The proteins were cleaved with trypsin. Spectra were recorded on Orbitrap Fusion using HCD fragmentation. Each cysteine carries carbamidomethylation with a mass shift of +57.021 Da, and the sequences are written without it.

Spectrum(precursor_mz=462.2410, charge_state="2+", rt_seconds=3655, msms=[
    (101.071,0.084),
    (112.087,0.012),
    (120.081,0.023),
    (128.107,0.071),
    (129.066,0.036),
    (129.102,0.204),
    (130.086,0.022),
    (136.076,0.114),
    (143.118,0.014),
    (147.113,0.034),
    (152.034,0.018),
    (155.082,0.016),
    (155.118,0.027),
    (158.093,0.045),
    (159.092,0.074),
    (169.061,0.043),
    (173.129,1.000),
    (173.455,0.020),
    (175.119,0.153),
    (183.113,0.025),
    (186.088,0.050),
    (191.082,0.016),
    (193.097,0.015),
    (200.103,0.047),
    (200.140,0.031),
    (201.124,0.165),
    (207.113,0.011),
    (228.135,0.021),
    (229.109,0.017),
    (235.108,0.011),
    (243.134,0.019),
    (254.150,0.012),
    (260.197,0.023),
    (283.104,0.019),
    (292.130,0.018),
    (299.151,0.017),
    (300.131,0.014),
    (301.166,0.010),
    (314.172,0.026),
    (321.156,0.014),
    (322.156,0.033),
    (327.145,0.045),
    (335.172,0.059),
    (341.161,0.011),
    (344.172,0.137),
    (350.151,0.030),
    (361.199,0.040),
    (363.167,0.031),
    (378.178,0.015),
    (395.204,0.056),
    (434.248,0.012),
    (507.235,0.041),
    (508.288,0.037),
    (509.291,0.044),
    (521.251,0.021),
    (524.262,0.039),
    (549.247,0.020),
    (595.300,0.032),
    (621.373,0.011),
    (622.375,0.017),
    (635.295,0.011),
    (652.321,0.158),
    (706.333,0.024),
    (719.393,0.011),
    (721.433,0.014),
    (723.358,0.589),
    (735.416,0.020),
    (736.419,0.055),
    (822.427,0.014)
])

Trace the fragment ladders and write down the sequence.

The precursor has m/z 462.2410 and charge 2+, which gives a neutral mass of 922.467 Da.

The y ladder begins at 19.018 (water plus a proton) and is read from the C-terminus:
y1 175.119: +156.101 = R
y2 361.199: +186.080 = W
y3 524.262: +163.063 = Y
y4 595.300: +71.038 = A
y5 652.321: +57.021 = G
y6 723.358: +71.037 = A
y7 822.427: +99.069 = V
How far from the last y ion to MH+? 101.05 = T

Record: peptide TVAGAYWR, matched; mass 922.466 Da, calculated.

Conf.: secure
Peak assignments:
173.129	a2
723.358	y6
201.124	b2
652.321	y5
175.119	y1
344.172	y2-NH3
136.076	immonium Y
101.071	int(AG-CO)
159.092	immonium W
200.103	int(AGA)
158.093	y1-NH3
507.235	y3-NH3
361.199	y2
524.262	y3
129.066	int(AG)
322.156	int(YW-CO)
595.300	y4
363.167	int(AGAY)
350.151	int(YW)
183.113	b2-H2O
706.333	y6-NH3
228.135	int(VAG)
292.130	int(GAY)
822.427	y7
112.087	immonium R-NH3
254.150	b3-H2O
635.295	y5-NH3
207.113	int(AY-CO)
235.108	int(AY)
Probably mixed in: GQNLLGYR [z=2] - b2 186.088, b3 300.131, y3 395.204, y4 508.288, y5 621.373, y6 735.416